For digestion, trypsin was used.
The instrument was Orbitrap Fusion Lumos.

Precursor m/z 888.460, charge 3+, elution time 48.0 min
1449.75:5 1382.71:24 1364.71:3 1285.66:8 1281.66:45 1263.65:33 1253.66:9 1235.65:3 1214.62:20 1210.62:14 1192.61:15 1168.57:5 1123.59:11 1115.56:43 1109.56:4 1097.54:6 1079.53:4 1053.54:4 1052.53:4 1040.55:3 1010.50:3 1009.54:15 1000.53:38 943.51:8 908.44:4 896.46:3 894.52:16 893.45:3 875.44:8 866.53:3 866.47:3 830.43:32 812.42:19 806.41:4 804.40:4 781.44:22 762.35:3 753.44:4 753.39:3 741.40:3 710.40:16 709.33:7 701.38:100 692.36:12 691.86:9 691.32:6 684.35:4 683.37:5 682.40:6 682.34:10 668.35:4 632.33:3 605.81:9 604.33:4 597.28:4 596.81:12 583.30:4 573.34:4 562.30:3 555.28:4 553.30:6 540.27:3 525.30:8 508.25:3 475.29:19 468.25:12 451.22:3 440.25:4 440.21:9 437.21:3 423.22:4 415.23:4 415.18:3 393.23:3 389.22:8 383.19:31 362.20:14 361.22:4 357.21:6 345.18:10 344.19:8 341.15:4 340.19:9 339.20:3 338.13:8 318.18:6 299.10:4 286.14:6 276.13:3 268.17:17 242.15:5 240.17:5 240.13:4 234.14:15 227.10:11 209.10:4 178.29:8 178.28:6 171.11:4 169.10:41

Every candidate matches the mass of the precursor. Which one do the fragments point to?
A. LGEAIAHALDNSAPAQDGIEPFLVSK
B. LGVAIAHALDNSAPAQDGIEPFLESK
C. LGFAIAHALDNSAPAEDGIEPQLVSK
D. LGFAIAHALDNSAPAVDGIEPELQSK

D

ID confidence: very high
Assignments: 169.10: internal AP, 171.11: b2, 209.10: internal AH, 227.10: internal EP, 234.14: y2, 240.13: internal APA, 242.15: internal LQ, 268.17: internal PAV, 276.13: internal GFA, 286.14: internal AVD, 318.18: b3, 339.20: internal APAV, 340.19: internal IEP, 344.19: y3-H2O, 345.18: y3-NH3, 361.22: a4, 362.20: y3, 383.19: internal PAVD, 389.22: b4, 393.23: internal AIAH, 415.18: internal DGIE, 437.21: internal HALD, 440.21: internal PAVDG, 468.25: internal PELQ, 475.29: y4, 553.30: b11-H2O^2+, 555.28: internal PELQS, 562.30: b11^2+, 573.34: b6, 596.81: b12-H2O^2+, 604.33: y5, 605.81: b12^2+, 632.33: b13-H2O^2+, 682.40: a7, 683.37: y6-H2O, 684.35: y6-NH3, 691.86: y13^2+, 692.36: y13^2+ isotope, 701.38: y6, 710.40: b7, 753.44: a8, 781.44: b8, 812.42: y7-H2O, 830.43: y7, 866.53: a9, 894.52: b9, 943.51: y8, 1000.53: y9, 1009.54: b10, 1097.54: y10-H2O, 1115.56: y10, 1123.59: b11, 1192.61: b12-H2O, 1210.62: b12, 1214.62: y11, 1253.66: a13, 1263.65: b13-H2O, 1281.66: b13, 1285.66: y12, 1364.71: y13-H2O, 1382.71: y13, 1449.75: b15